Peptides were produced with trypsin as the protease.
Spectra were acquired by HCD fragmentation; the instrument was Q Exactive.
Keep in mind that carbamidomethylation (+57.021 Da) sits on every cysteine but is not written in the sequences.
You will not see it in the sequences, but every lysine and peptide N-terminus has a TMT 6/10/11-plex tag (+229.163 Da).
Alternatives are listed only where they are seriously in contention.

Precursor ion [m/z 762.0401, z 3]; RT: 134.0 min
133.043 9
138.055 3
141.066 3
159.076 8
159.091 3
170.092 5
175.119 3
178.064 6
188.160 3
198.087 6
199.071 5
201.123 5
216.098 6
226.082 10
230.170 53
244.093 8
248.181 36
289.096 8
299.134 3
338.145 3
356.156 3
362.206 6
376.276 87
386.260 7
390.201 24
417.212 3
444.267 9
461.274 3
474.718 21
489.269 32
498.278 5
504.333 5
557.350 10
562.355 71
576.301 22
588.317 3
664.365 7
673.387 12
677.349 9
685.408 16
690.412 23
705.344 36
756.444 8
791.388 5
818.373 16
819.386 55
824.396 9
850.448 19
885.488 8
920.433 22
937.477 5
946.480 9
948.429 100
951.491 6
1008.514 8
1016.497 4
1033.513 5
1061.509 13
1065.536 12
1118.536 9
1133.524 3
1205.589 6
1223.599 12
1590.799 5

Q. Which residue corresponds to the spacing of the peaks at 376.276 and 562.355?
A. That is a gap of 186.079, so it matches tryptophan (W) (residue mass 186.079).

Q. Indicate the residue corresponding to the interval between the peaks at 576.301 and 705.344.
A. The observed gap, 129.043, agrees with the residue mass of glutamate (E), 129.043.

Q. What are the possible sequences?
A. CVSENEIGTGGTCQWK (confidence 99%)

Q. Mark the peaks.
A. 133.043 imm(C(cam)), 141.066 internal-GT-H2O, 159.076 internal-GT, 159.091 imm(W), 198.087 internal-GTG-H2O, 216.098 internal-GTG, 226.082 internal-EN-H2O, 230.170 intact tag, 244.093 internal-EN, 289.096 internal-CQ, 362.206 a1, 376.276 y1, 390.201 b1, 417.212 y4-NH3(2+), 461.274 a2, 489.269 b2, 562.355 y2, 576.301 b3, 673.387 y3-NH3, 677.349 a4, 690.412 y3, 705.344 b4, 791.388 a5, 819.386 b5, 850.448 y4, 920.433 a6, 948.429 b6, 951.491 y5, 1008.514 y6, 1033.513 a7, 1061.509 b7, 1065.536 y7, 1118.536 b8, 1205.589 y9-H2O, 1223.599 y9

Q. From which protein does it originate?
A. Protein transport protein Sec23A (SEC23A, Q15436), residues 432 to 447.